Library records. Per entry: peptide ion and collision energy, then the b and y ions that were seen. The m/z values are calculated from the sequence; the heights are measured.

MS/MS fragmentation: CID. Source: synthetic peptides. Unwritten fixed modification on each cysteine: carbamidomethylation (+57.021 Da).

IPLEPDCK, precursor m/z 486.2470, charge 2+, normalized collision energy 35
211.144 6 b2
307.143 32 y2
324.228 2 b3
381.179 1 y6++
429.705 100 y7++
453.271 9 b4
519.223 19 y4
648.266 9 y5
665.350 36 b6
761.350 18 y6
825.381 2 b7
858.403 9 y7

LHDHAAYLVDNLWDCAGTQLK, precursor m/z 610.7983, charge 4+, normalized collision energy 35
260.197 2 y2
323.159 1 b6++
388.255 2 y3
389.200 4 y7++
404.690 2 b7++
417.204 1 b11+++
446.713 9 y8++
454.898 6 b12+++
461.233 5 b8++
489.303 4 y4
510.767 5 b9++
516.925 24 b13+++
539.753 22 y9++
546.325 22 y5
555.267 10 b14+++
568.280 4 b10++
596.295 4 y10++
617.362 8 y6
625.302 28 b11++
632.290 5 b16+++
645.310 2 b6
651.297 4 b17+++
681.844 100 b12++
684.979 4 b18+++
710.830 1 y12++
727.665 12 b19+++
760.364 5 y13++
765.360 19 b20+++
774.883 20 b13++
776.367 4 y20+++
777.392 11 y7
808.374 2 b7
832.397 9 b14++
892.419 23 y8
898.438 3 y15++
912.412 5 b15++
976.441 1 b17++
1078.499 6 y9
1090.995 5 b19++

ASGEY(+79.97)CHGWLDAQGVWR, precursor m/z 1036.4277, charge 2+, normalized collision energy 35
345.140 1 b4
361.198 9 y2
460.267 2 y3
517.288 19 y4
588.170 2 b5
594.301 1 y10++
645.347 8 y5
662.831 2 y11++
716.384 100 y6
742.846 2 y12++
748.201 3 b6
778.287 1 b13++
806.798 2 b14++
831.411 39 y7
864.361 28 y13++
885.260 29 b7
928.882 3 y14++
942.281 17 b8
944.495 45 y8
949.372 5 b16++
957.393 71 y15++
1000.909 7 y16++
1128.360 23 b9
1130.574 23 y9
1187.596 64 y10
1241.445 23 b10
1324.655 22 y11
1356.471 55 b11
1427.509 8 b12
1484.685 9 y12
1555.567 12 b13
1612.589 2 b14
1711.657 9 b15
1897.736 6 b16

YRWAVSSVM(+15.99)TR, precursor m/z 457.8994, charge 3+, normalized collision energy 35
175.119 7 y1
261.639 11 y4++
276.167 18 y2
289.148 11 b4++
305.155 25 y5++
338.682 82 b5++
348.671 100 y6++
382.198 39 b6++
398.205 7 y7++
423.202 61 y3
425.714 29 b7++
475.248 18 b8++
506.251 7 b3
522.270 39 y4
548.766 14 b9++
577.288 32 b4
599.290 4 b10++
609.302 39 y5
676.357 57 b5
696.334 61 y6
763.389 11 b6
850.421 4 b7

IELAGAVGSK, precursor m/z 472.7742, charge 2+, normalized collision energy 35
234.145 1 y2
243.134 46 b2
291.166 3 y3
351.711 3 y8++
356.218 13 b3
390.235 3 y4
416.232 1 y9++
427.255 10 b4
461.272 2 y5
518.293 26 y6
555.314 1 b6
589.330 30 y7
654.382 3 b7
702.414 100 y8
831.457 7 y9